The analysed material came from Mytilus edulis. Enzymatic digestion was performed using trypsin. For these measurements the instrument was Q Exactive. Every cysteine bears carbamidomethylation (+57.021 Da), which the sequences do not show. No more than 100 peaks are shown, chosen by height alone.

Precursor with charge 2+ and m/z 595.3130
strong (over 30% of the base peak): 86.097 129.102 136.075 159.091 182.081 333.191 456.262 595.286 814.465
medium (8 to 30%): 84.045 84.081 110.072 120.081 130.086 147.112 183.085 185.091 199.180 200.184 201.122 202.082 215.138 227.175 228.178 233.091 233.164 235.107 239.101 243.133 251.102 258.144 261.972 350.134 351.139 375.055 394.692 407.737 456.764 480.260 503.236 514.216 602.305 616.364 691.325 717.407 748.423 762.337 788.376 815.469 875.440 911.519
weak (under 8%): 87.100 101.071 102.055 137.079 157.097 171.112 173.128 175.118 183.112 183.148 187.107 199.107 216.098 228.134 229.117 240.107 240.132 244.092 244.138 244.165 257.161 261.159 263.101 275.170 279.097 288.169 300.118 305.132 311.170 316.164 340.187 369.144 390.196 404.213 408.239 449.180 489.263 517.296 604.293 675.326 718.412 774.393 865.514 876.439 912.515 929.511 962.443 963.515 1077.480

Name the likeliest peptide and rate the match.
YDPPTVLQEK - 90%

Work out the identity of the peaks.
86.097 = imm L/I; 136.075 = imm Y; 456.262 = y8++; 814.465 = y7; 129.102 = y1-H2O; 147.112 = y1; 84.081 = imm K-NH3; 456.764 = y8++ iso1; 911.519 = y8; 407.737 = y7++; 130.086 = y1-NH3; 815.469 = y7 iso1; 258.144 = y2-H2O; 84.045 = imm E-H2O; 717.407 = y6; 616.364 = y5; 251.102 = a2; 912.515 = y8 iso1; 517.296 = y4; 408.239 = y7++ iso1; 102.055 = imm E; 101.071 = imm Q; 137.079 = imm Y iso1; 279.097 = b2; 87.100 = imm L/I iso1; 404.213 = y3; 718.412 = y6 iso1

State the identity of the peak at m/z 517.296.
The ion y4 gives the peak at m/z 517.296; it corresponds to the last 4 residues (LQEK), charge 1+.

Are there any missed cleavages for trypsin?
There are none.

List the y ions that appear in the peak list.
y1, y3, y4, y5, y6, y7 and y8.